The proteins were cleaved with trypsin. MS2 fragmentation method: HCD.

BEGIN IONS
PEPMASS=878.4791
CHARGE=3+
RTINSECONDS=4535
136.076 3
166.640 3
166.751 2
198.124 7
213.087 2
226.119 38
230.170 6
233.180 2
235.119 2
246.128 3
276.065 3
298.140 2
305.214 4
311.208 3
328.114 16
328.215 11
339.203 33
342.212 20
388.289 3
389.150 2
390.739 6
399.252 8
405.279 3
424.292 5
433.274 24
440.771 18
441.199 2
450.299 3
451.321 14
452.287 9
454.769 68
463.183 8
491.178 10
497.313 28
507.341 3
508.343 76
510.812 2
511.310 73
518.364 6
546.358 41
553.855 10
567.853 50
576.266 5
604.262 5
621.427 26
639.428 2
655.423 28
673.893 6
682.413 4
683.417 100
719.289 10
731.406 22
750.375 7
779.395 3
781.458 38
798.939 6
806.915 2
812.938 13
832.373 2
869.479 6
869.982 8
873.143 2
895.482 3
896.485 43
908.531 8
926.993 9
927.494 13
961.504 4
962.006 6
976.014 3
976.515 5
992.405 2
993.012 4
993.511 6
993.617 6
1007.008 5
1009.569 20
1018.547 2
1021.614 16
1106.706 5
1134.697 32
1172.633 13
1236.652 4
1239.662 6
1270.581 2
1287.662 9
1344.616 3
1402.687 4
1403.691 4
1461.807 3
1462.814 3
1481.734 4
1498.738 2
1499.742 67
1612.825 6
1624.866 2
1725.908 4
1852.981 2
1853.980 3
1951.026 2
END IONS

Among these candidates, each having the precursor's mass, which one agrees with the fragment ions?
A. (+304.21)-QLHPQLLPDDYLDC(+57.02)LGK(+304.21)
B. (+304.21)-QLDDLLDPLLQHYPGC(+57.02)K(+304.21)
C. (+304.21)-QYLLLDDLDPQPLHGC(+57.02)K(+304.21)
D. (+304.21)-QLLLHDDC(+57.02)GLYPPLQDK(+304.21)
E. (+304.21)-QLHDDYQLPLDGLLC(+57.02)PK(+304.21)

A, which is (+304.21)-QLHPQLLPDDYLDC(+57.02)LGK(+304.21).

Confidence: 99%
Annotated peaks: 136.076 imm Y; 198.124 internal-PQ-CO; 213.087 internal-PD; 226.119 internal-PQ; 235.119 internal-HP; 276.065 internal-DC(+57.02); 305.214 intact tag; 328.114 internal-PDD; 339.203 internal-PQL; 342.212 b3^2; 389.150 internal-LDC(+57.02); 390.739 b4^2; 405.279 a1; 433.274 b1; 441.199 internal-LPDD; 451.321 y1; 452.287 internal-PQLL; 454.769 b5^2; 491.178 internal-PDDY; 508.343 y2; 511.310 b6^2; 518.364 a2; 546.358 b2; 567.853 b7^2; 604.262 internal-PDDYL; 621.427 y3; 655.423 a3; 673.893 b9^2; 683.417 b3; 719.289 internal-PDDYLD; 731.406 b10^2; 750.375 y10^2; 781.458 y4; 806.915 y11^2; 812.938 b11^2; 869.479 b12^2; 869.982 b12^2 13C; 896.485 y5; 908.531 b5; 926.993 b13^2; 927.494 y13^2; 976.014 y14^2; 976.515 y14^2 13C; 993.617 a6; 1007.008 b14^2; 1009.569 y6; 1021.614 b6; 1106.706 a7; 1134.697 b7; 1172.633 y7; 1287.662 y8; 1402.687 y9; 1403.691 y9 13C; 1461.807 b10; 1462.814 b10 13C; 1481.734 y10-H2O; 1499.742 y10; 1612.825 y11; 1624.866 b11; 1725.908 y12; 1852.981 b13; 1853.980 y13; 1951.026 y14